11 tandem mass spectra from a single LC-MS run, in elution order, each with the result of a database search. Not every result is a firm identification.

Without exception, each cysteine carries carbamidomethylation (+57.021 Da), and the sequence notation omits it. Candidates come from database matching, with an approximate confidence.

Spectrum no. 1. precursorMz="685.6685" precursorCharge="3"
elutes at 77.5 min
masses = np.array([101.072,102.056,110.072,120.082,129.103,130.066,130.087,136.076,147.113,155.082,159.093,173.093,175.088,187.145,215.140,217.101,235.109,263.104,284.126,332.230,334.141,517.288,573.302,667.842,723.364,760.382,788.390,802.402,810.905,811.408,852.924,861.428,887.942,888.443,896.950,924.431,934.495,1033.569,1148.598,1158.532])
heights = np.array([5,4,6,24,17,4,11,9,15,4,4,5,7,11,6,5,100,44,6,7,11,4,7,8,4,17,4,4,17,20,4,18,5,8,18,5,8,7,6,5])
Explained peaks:
147.11: y1 +K
332.23: y3 +GK
934.50: y8
1033.57: y9 +V
517.29: y9 2+
1148.60: y10 +D
667.84: y11 2+ +W
760.38: y13 2+ +GQ
810.91: y14 2+ +T
861.43: y15 2+ +T
896.95: y16 2+ +A
263.10: b2 +DF
334.14: b3 +A
129.10: y1-H2O
130.09: y1-NH3
723.36: y12-NH3 2+
852.92: y15-NH3 2+
887.94: y16-H2O 2+
888.44: y16-NH3 2+
235.11: a2
155.08: int. AT-H2O
173.09: int. AT
101.07: imm Q
102.06: imm E
120.08: imm F
159.09: imm W
811.41: y14 2+ M+1
Peptide: DFATTGQWDVTTERDGKK
Chance of being right: 0.99
Modified residues: none; Protein's organism: Homo sapiens

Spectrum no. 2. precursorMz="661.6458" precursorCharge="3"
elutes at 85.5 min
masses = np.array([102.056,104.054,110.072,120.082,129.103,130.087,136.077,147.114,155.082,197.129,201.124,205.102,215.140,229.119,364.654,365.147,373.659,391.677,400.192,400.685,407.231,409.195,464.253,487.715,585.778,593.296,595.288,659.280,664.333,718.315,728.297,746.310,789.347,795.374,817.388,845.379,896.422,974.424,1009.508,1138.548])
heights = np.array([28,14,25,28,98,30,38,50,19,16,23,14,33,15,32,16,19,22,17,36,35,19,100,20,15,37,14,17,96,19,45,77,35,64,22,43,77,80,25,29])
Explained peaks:
147.11: y1 +K
407.23: y3 +PY
464.25: y4 +G
593.30: y5 +E
664.33: y6 +A
795.37: y7 +M
896.42: y8 +T
1009.51: y9 +L
1138.55: y10 +E
659.28: b6
746.31: b7 +S
373.66: b7 2+
845.38: b8 +V
974.42: b9 +E
487.72: b9 2+
129.10: y1-H2O
130.09: y1-NH3
728.30: b7-H2O
364.65: b7-H2O 2+
365.15: b7-NH3 2+
585.78: b11-H2O 2+
718.32: a7
817.39: a8
155.08: int. GP
197.13: int. LT-H2O
201.12: int. VE-CO
215.14: int. LT
229.12: int. VE
102.06: imm E
104.05: imm M
136.08: imm Y
Peptide: SGRDENSVELTMAEGPYK
Chance of being right: 0.99
Modified residues: none; Protein's organism: Homo sapiens

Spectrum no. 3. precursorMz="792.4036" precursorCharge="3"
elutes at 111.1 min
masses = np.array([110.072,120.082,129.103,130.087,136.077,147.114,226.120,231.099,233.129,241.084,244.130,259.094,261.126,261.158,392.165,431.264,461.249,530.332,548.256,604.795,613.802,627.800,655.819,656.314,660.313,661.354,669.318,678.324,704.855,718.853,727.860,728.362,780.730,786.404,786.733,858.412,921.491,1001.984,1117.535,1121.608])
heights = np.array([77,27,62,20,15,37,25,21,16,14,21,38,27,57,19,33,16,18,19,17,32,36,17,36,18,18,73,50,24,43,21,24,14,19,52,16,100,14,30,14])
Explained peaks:
147.11: y1 +K
261.16: y2 +N
431.26: y4 +GI
530.33: y5 +V
921.49: y8 +PYM
461.25: y8 2+
1121.61: y10 +TV
259.09: b2 +EE
1117.54: b9
627.80: b10 2+ +H
678.32: b11 2+ +T
727.86: b12 2+ +V
129.10: y1-H2O
130.09: y1-NH3
244.13: y2-NH3
241.08: b2-H2O
669.32: b11-H2O 2+
718.85: b12-H2O 2+
231.10: a2
786.40: prec-H2O 3+
786.73: prec-NH3 3+
233.13: int. PY-CO
261.13: int. PY
392.17: int. PYM
548.26: int. PYMVG
110.07: imm H
120.08: imm F
136.08: imm Y
728.36: b12 2+ M+1
Peptide: EELQAERNFHTVPYMVGINK
Chance of being right: 0.90
Modified residues: none; Protein's organism: Homo sapiens

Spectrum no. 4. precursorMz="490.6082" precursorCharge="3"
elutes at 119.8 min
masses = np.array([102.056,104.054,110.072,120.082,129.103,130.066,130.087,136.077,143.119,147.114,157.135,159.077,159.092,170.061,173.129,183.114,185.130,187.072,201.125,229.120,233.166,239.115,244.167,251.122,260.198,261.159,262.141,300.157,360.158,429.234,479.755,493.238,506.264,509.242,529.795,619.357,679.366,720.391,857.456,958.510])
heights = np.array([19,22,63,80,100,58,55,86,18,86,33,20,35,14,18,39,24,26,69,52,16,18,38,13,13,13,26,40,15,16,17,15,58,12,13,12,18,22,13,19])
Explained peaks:
147.11: y1 +K
262.14: y2 +D
506.26: y4 +PF
720.39: y6 +TL
857.46: y7 +H
429.23: y7 2+
958.51: y8 +T
479.76: y8 2+
229.12: b2 +LD
300.16: b3 +A
129.10: y1-H2O
130.09: y1-NH3
201.13: a2
157.14: int. AL-CO
159.08: int. DA-CO
185.13: int. AL
187.07: int. DA
239.12: int. TH
360.16: int. PFD
110.07: imm H
120.08: imm F
Peptide: LDALVTHTLPFDK
Chance of being right: 0.99
Modified residues: none; Protein's organism: Homo sapiens

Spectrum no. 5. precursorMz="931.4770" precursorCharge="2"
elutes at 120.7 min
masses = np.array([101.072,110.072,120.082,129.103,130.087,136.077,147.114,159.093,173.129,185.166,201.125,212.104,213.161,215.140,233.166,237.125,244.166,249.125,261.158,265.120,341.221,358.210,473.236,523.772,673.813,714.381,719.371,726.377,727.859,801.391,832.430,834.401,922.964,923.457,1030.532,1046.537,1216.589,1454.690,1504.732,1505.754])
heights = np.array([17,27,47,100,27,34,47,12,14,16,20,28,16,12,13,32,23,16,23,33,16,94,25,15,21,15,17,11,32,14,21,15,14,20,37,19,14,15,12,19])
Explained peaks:
147.11: y1 +K
261.16: y2 +N
358.21: y3 +P
473.24: y4 +D
719.37: y6 +FV
834.40: y7 +D
1030.53: y9 +PV
832.43: b7
1504.73: b13
801.39: b14 2+ +P
129.10: y1-H2O
130.09: y1-NH3
922.96: prec-NH3 2+
101.07: imm Q
120.08: imm F
Peptide: KIEFEGQPVDFVDPNK
Chance of being right: 0.90
Modified residues: none; Protein's organism: Homo sapiens

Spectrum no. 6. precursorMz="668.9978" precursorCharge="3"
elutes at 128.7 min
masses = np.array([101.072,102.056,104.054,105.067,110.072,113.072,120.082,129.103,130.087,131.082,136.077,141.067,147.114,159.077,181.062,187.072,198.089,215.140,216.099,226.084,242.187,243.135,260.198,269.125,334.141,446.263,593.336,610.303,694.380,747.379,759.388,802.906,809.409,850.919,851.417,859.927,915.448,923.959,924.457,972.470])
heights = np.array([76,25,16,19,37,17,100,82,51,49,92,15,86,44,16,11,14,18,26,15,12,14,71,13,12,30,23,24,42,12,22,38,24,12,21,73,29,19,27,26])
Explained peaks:
147.11: y1 +K
260.20: y2 +L
446.26: y4 +GE
593.34: y5 +F
694.38: y6 +T
809.41: y7 +D
972.47: y8 +Y
759.39: y12 2+
802.91: y13 2+ +S
859.93: y14 2+ +N
923.96: y15 2+ +Q
159.08: b2 +AS
129.10: y1-H2O
130.09: y1-NH3
242.19: y2-H2O
850.92: y14-H2O 2+
851.42: y14-NH3 2+
915.45: y15-NH3 2+
141.07: b2-H2O
269.13: b3-H2O
131.08: a2
187.07: int. GE
198.09: int. SQ-H2O
215.14: int. IE-CO
216.10: int. SQ
243.14: int. IE
334.14: int. FGE
101.07: imm Q
102.06: imm E
120.08: imm F
136.08: imm Y
924.46: y15 2+ M+1
Peptide: ASQNSFRIEYDTFGELK
Chance of being right: 0.99
Modified residues: none; Protein's organism: Homo sapiens

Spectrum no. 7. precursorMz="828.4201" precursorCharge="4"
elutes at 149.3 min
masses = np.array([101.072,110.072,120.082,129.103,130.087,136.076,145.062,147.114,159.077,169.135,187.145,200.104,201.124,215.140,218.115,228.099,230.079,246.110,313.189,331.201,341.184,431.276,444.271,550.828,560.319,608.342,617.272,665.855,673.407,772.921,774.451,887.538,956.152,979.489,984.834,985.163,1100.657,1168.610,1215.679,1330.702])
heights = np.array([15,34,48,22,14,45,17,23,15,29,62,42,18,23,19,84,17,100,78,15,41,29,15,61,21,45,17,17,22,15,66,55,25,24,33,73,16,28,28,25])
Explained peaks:
147.11: y1 +K
431.28: y3 +QR
560.32: y4 +E
673.41: y5 +L
774.45: y6 +T
887.54: y7 +L
444.27: y7 2+
1100.66: y9 +NV
550.83: y9 2+
1215.68: y10 +N(deam)
608.34: y10 2+
1330.70: y11 +D
665.86: y11 2+
772.92: y13 2+ +TL
1168.61: y19 2+
984.83: y25 3+
145.06: b2 +SG
246.11: b3 +T
129.10: y1-H2O
130.09: y1-NH3
228.10: b3-H2O
341.18: b4-H2O
218.12: a3
159.08: int. GT
187.15: int. TI-CO
201.12: int. IS
215.14: int. TI
230.08: int. N(deam)N
101.07: imm Q
110.07: imm H
120.08: imm F
136.08: imm Y
985.16: y25 3+ M+1
Peptide: SGTISSASFHPQQFQYTLDN(deam)NVLTLEQRK
Chance of being right: 0.95
Modified residues: deamidation on N20; Protein's organism: Homo sapiens

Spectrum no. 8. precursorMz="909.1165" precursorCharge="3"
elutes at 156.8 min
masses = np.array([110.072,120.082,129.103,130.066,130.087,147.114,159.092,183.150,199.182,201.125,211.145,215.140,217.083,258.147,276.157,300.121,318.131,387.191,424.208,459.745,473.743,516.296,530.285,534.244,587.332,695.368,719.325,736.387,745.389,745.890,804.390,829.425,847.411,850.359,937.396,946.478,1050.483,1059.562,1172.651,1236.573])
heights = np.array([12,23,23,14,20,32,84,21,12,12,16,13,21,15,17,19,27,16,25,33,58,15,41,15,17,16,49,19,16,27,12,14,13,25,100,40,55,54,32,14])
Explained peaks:
147.11: y1 +K
276.16: y2 +E
534.24: y4 +EE
719.33: y6 +GQ
850.36: y7 +M
937.40: y8 +S
1050.48: y9 +I
1236.57: y10 +W
211.15: b2 +PL
847.41: b9
424.21: b9 2+
946.48: b10 +V
473.74: b10 2+
1059.56: b11 +L
530.29: b11 2+
1172.65: b12 +I
745.39: b15 2+ +TDT
129.10: y1-H2O
130.09: y1-NH3
258.15: y2-H2O
130.07: y2-NH3 2+
387.19: y3-H2O
736.39: b15-H2O 2+
829.43: b16-H2O 2+
183.15: a2
201.13: int. IS
215.14: int. IT
217.08: int. TD
300.12: int. TDT-H2O
318.13: int. TDT
110.07: imm H
159.09: imm W
745.89: b15 2+ M+1
Peptide: PLEAAHGGNVLITDTWISMGQEEEK
Chance of being right: 0.99
Modified residues: none; Protein's organism: Homo sapiens

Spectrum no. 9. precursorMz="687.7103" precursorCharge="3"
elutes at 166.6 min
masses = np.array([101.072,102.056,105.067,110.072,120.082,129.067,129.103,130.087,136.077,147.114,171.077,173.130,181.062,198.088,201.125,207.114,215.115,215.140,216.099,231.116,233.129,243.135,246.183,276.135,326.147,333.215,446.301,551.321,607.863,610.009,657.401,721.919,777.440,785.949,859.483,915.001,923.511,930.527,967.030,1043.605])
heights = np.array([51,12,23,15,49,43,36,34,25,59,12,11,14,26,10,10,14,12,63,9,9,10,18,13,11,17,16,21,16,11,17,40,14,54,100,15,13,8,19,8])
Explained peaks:
147.11: y1 +K
246.18: y2 +V
333.22: y3 +S
446.30: y4 +L
551.32: y9 2+
607.86: y10 2+ +I
657.40: y11 2+ +V
721.92: y12 2+ +E
785.95: y13 2+ +Q
859.48: y14 2+ +F
923.51: y15 2+ +Q
967.03: y16 2+ +S
129.07: b2 +GA
216.10: b3 +S
129.10: y1-H2O
130.09: y1-NH3
215.14: y4-NH3 2+
777.44: y13-NH3 2+
915.00: y15-NH3 2+
198.09: b3-H2O
326.15: b4-H2O
101.07: a2
173.13: int. LS-CO
201.13: int. LS
243.14: int. EL
276.14: int. QF
102.06: imm E
120.08: imm F
Peptide: GASQFQEVIRQELELSVK
Chance of being right: 0.99
Modified residues: none; Protein's organism: Homo sapiens

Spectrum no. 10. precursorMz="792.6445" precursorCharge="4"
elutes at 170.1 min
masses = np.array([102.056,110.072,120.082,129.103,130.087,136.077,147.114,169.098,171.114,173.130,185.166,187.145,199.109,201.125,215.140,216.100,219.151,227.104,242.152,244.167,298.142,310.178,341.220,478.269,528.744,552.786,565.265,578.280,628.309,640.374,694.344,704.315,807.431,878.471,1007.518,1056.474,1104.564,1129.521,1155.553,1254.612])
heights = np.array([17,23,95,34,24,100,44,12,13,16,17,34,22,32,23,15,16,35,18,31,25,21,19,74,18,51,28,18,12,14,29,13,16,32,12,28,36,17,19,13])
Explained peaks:
147.11: y1 +K
310.18: y2 +Y
478.27: y4 +PA
694.34: y6 +TD
807.43: y7 +I
878.47: y8 +A
1007.52: y9 +E
1104.56: y10 +P
552.79: y10 2+
1056.47: b11
528.74: b11 2+
1155.55: b12 +V
578.28: b12 2+
1254.61: b13 +V
129.10: y1-H2O
130.09: y1-NH3
169.10: int. PA
171.11: int. VA
187.15: int. IT-CO
199.11: int. PE-CO
215.14: int. IT
216.10: int. NT
227.10: int. PE
298.14: int. PEA
102.06: imm E
110.07: imm H
120.08: imm F
136.08: imm Y
Peptide: SFGHPSSVAGEVVFNTGLGGYPEAITDPAYK
Chance of being right: 0.90
Modified residues: none; Protein's organism: Homo sapiens

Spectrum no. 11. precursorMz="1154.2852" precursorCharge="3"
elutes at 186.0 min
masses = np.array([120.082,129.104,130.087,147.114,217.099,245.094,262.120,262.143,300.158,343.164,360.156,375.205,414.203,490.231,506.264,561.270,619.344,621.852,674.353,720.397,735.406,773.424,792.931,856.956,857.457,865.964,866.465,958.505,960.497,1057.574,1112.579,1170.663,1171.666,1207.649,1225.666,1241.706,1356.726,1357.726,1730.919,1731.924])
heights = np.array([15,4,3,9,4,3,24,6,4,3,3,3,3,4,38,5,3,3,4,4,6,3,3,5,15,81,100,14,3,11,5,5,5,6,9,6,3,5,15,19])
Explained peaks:
147.11: y1 +K
262.14: y2 +D
506.26: y4 +PF
619.34: y5 +L
720.40: y6 +T
857.46: y7 +H
958.51: y8 +T
1057.57: y9 +V
1170.66: y10 +L
1241.71: y11 +A
1356.73: y12 +D
735.41: y13 2+ +L
1730.92: y15 +FN
865.96: y15 2+
129.10: y1-H2O
130.09: y1-NH3
856.96: y15-H2O 2+
262.12: int. FN
300.16: int. LDA
343.16: int. NLD
360.16: int. PFD
375.21: int. FNL
414.20: int. NLDA
490.23: int. FNLD
120.08: imm F
866.47: y15 2+ M+1
1171.67: y10 M+1
1357.73: y12 M+1
1731.92: y15 M+1
Peptide: VDSIPKLVTDYKN(deam)KKFNLDALVTHTLPFDK
Chance of being right: 0.40
Alternatives: VDSIPKLVTDYKNKKFNLDALVTHTLPFDK picked at isotope +1 (prob. 0.30); VDSIPKLVTDYKNKKFN(deam)LDALVTHTLPFDK (prob. 0.20)
Protein's organism: Homo sapiens

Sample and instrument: Organism: Homo sapiens. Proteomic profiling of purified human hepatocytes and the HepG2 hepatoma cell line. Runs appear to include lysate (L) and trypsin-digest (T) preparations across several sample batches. The sample: method: Q Exactive, LC-MS/MS. Fragmentation was done with HCD.